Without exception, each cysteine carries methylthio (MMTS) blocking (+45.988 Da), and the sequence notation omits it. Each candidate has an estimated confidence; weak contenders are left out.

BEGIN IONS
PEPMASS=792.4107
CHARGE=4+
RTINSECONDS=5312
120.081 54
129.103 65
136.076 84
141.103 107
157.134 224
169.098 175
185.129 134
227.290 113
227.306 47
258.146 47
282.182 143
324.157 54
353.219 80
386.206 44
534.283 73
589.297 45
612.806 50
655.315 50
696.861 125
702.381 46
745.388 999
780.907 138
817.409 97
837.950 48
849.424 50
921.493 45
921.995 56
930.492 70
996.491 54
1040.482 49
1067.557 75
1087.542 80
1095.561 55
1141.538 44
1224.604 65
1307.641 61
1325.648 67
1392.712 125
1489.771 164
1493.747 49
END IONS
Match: LAGDQNLHFVETPALAPPEVHIDIADQQK
Assignment confidence: 0.99
Alternative assignments: n/a
Calculated mass: 3165.6095 Da | Error: +1.3 ppm | Cleavages seen: 15 of 28 | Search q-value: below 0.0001 | Order taken from the database: L1-A2, G3-H8, P13-A14, P18-V20, A25-K29
What each peak is:
120.08 → immonium F
129.10 → y1-H2O
141.10 → int. PA-CO
157.13 → a2
169.10 → int. PA
185.13 → b2
258.15 → y2-NH3
282.18 → int. PAL
324.16 → int. PPE
353.22 → int. PALA
386.21 → y3-NH3
534.28 → y9²⁺
589.30 → y5
612.81 → b11²⁺
696.86 → y12²⁺
702.38 → y6
745.39 → y13²⁺
780.91 → y14²⁺
817.41 → y7
849.42 → b8
921.49 → y17²⁺
922.00 → y17²⁺ 13C
930.49 → y8
996.49 → b9
1067.56 → y9
1095.56 → b10
1224.60 → b11
1307.64 → b12-H2O
1325.65 → b12
1392.71 → y12
1489.77 → y13
1493.75 → b14

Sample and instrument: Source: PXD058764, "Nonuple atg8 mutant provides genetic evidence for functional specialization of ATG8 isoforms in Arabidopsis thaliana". The origin of the sample is Arabidopsis thaliana. Digest: trypsin. Fragment spectra were generated by HCD and measured on Orbitrap Exploris 480.